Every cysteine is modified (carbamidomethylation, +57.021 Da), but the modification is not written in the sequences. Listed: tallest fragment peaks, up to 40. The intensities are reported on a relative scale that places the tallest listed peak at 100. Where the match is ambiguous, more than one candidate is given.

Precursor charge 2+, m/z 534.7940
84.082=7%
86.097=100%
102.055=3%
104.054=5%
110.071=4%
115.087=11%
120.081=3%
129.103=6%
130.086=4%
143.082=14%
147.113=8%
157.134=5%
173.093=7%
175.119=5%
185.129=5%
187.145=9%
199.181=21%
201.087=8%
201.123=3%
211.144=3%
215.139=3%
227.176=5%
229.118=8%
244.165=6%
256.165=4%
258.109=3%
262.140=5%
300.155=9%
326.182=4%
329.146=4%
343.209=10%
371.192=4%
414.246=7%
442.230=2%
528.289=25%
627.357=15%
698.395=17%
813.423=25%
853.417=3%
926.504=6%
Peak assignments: 175.119 = y(1) | 343.209 = y(3) | 414.246 = y(4) | 528.289 = y(5) | 627.357 = y(6) | 698.395 = y(7) | 813.423 = y(8) | 926.504 = y(9) | 143.082 = b(2) | 256.165 = b(3) | 371.192 = b(4) | 442.230 = b(5) | 326.182 = y(3)-NH3 | 115.087 = a(2) | 157.134 = int(AL-CO) | 185.129 = int(AL) | 201.123 = int(LD-CO) | 229.118 = int(LD) | 300.155 = int(ALD) | 86.097 = immonium L/I
Putative peptide: AALDAVNAPAR (prob. 0.99)
Mods: none
Matched intensity: 71%
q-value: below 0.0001
Protein match: 2-octaprenylphenol hydroxylase (Pden_4510, A1BAN0)
Organism: Paracoccus denitrificans
Stretches of unproven order: P9-A10

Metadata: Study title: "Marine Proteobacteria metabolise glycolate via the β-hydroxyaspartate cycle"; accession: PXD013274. Organism(s): Paracoccus denitrificans PD1222. The sample: strain: PD1222; material: cells; time: mid-exponential phase; extract: SDS lysate, tryptic peptides (SP3). The digest was prepared with trypsin. Mass spectrometer: Q Exactive.